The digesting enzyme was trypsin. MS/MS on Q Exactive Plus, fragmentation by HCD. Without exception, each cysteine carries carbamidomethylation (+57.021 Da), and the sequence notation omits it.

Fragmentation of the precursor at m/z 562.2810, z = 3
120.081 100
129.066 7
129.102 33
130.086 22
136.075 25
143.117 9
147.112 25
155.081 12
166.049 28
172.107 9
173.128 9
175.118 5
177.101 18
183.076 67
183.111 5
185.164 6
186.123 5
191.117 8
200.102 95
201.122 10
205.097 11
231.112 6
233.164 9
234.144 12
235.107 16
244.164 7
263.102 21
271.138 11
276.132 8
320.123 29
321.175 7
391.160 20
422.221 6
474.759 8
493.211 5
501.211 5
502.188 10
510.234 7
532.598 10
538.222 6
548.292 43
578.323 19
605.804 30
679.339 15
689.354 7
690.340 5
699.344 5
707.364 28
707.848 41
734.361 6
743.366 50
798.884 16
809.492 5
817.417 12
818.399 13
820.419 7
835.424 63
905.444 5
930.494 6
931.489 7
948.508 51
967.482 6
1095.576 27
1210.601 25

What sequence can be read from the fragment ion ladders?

At charge 3+, a precursor m/z of 562.2810 gives a neutral mass of 1683.821 Da.

y-ion ladder, read starting at the C-terminus, from H2O plus a proton (19.018):
y1 147.112: +128.094 = K
y2 234.144: +87.032 = S
y3 321.175: +87.031 = S
y4 422.221: +101.046 = T
y5 578.323: +156.102 = R
y6 707.364: +129.041 = E
y7 835.424: +128.060 = Q
y8 948.508: +113.084 = L/I
y9 1095.576: +147.068 = F
y10 1210.601: +115.025 = D
Last y -> MH+ (whole peptide): 474.23 = unidentified residues

For the b series, read from the N-terminus and start from a proton (1.007):
b2 200.102: +199.095 = perhaps A + Q (order unknown)
b3 271.138: +71.036 = A

From b 271.138, y 1210.601 and the neutral mass: 204.10 = perhaps F + G (order unknown)

Together the steps give [gap 199.095]A[gap 204.10]DFLQERTSSK, with each open stretch written as its mass. L = Leu or Ile.

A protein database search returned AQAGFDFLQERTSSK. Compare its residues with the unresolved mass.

The gap of 199.095 is AQ, calculated 199.096.
The gap of 204.10 is GF, calculated 204.090.
Peptide mass: 1683.822 Da (calculated).

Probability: 99%
Matched peaks: 147.112 is y1, 234.144 is y2, 321.175 is y3, 422.221 is y4, 578.323 is y5, 707.364 is y6, 835.424 is y7, 948.508 is y8, 474.759 is y8²⁺, 1095.576 is y9, 548.292 is y9²⁺, 1210.601 is y10, 605.804 is y10²⁺, 679.339 is y11²⁺, 707.848 is y12²⁺, 743.366 is y13²⁺, 200.102 is b2, 271.138 is b3, 129.102 is y1-H2O, 130.086 is y1-NH3, 689.354 is y6-H2O, 690.340 is y6-NH3, 817.417 is y7-H2O, 818.399 is y7-NH3, 930.494 is y8-H2O, 931.489 is y8-NH3, 734.361 is y13-H2O²⁺, 798.884 is y14-NH3²⁺, 183.076 is b2-NH3, 172.107 is a2, 129.066 is internal AG, 177.101 is internal GF-CO, 205.097 is internal GF, 235.107 is internal FD-CO, 263.102 is internal FD, 276.132 is internal AGF, 320.123 is internal GFD, 391.160 is internal AGFD, 120.081 is Imm-F